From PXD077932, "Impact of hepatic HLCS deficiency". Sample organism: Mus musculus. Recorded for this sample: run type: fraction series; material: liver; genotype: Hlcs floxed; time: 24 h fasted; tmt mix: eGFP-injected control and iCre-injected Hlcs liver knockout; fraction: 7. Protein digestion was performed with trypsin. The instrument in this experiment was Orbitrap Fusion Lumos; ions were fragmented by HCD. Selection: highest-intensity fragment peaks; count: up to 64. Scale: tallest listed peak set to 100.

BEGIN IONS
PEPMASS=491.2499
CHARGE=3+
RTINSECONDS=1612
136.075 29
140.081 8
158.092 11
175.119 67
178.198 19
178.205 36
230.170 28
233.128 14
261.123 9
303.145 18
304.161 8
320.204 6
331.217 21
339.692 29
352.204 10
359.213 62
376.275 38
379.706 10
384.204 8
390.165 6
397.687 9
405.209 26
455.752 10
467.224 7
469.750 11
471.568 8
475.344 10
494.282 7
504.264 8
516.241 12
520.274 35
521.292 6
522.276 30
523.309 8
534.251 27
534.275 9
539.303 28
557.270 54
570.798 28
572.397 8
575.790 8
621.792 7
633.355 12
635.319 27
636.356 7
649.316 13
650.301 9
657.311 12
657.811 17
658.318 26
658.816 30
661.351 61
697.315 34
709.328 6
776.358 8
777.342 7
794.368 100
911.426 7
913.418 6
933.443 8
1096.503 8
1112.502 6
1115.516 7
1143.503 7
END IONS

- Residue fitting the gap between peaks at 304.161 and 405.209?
  The residue matching the gap of 101.048 is threonine (T), residue mass 101.048.

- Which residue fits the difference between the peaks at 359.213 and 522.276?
  Gap 163.063: tyrosine (Y), residue mass 163.063.

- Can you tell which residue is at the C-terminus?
  Residue: arginine (R).

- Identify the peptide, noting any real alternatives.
  [TMT6plex]-EYRPYETER
P(correct): 0.99

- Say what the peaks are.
  136.075: imm(Y)
158.092: y1-NH3
175.119: y1
230.170: whole tag
233.128: internal-PY-CO
261.123: internal-PY
304.161: y2
331.217: a1
339.692: b3^2
359.213: b1
379.706: b4-NH3^2
390.165: internal-PYE
397.687: y6^2
405.209: y3
467.224: y7-NH3^2
469.750: b5^2
494.282: a2
504.264: b2-H2O
516.241: y4-H2O
522.276: b2
534.251: y4
534.275: b6^2
557.270: y8^2
575.790: b7-H2O^2
649.316: b8^2
661.351: b3-NH3
697.315: y5
776.358: y6-H2O
777.342: y6-NH3
794.368: y6
933.443: y7-NH3
1096.503: y8-NH3

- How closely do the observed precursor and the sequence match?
  The expected m/z is 491.2508, making the error -1.9 ppm.

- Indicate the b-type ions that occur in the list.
  b1, b2, b3, b5, b6 and b8.